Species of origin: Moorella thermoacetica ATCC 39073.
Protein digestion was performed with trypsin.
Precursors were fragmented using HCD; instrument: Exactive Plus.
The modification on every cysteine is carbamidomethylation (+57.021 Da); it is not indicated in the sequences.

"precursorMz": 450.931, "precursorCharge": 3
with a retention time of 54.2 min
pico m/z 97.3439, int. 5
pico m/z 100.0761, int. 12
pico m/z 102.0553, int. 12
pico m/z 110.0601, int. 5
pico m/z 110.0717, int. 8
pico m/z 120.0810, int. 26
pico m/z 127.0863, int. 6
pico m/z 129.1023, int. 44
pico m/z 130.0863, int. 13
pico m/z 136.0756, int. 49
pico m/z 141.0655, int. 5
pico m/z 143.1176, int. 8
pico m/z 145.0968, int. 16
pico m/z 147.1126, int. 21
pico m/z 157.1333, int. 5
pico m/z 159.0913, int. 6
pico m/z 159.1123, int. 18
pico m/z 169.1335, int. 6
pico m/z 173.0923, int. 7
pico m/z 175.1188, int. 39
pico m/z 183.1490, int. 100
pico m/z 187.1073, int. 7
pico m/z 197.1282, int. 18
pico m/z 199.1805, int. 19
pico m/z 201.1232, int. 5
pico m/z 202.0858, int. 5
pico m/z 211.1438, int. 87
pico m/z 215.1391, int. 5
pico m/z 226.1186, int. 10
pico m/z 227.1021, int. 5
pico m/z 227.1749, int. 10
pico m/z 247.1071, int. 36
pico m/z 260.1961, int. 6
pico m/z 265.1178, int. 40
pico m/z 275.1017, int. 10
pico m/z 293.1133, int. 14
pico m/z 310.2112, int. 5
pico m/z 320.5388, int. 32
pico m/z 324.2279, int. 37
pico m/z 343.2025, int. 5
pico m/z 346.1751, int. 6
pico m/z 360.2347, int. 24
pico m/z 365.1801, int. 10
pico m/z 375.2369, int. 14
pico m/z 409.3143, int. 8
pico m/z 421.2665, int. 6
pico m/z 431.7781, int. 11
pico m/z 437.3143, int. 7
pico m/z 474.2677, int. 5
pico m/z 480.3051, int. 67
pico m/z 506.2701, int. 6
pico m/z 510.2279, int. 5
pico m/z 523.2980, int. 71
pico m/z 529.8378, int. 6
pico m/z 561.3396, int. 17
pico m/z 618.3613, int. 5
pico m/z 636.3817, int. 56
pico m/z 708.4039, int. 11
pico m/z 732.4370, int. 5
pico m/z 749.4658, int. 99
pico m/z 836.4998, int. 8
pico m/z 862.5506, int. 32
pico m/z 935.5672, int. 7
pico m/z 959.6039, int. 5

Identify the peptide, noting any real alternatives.
EYVPLLIYGKR - very strong, 99%

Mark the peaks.
mz,ion
102.0553,a_1
136.0756,immonium Y
169.1335,internal VP-CO
175.1188,y_1
183.1490,internal PL-CO
197.1282,internal VP
199.1805,internal LL-CO
211.1438,internal PL
227.1749,internal LL
265.1178,a_2
275.1017,b_2-H2O
293.1133,b_2
310.2112,internal VPL
320.5388,y_8+++
324.2279,internal PLL
360.2347,y_3
375.2369,y_6++
431.7781,y_7++
437.3143,internal PLLI
480.3051,y_8++
506.2701,y_4-NH3
523.2980,y_4
529.8378,y_9++
636.3817,y_5
732.4370,y_6-NH3
749.4658,y_6
862.5506,y_7
959.6039,y_8